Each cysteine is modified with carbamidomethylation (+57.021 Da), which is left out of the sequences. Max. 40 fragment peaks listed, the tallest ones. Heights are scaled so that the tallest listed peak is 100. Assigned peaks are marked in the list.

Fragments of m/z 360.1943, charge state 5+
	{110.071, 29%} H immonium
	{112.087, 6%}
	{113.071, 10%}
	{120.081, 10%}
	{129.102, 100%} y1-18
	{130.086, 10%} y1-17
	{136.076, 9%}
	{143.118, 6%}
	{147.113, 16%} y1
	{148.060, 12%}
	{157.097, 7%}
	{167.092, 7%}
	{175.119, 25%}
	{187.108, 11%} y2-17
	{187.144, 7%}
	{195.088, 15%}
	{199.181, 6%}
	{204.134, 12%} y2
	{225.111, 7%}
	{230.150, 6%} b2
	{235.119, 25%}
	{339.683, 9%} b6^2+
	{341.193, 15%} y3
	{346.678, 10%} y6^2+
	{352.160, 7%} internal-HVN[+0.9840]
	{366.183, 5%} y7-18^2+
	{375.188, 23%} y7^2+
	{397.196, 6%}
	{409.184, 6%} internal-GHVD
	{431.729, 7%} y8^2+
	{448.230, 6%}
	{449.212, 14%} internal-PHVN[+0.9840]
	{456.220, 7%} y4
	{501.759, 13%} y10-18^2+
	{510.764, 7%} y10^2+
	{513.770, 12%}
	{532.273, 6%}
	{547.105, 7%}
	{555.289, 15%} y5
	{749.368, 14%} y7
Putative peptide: TKPHVN[+0.9840]VGTIGHVDHGK (highly likely)
Precursor error: +1.2 ppm; Matched intensity: 64%; Backbone bonds with an ion: 11 of 16; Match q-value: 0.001; Observed mass: 1795.935 Da; Order not shown by the fragments: T1-K2, P3-N6, G8-T9

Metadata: Enzymatic digestion was performed using trypsin. Instrument = Orbitrap Exploris 480; fragmentation = HCD.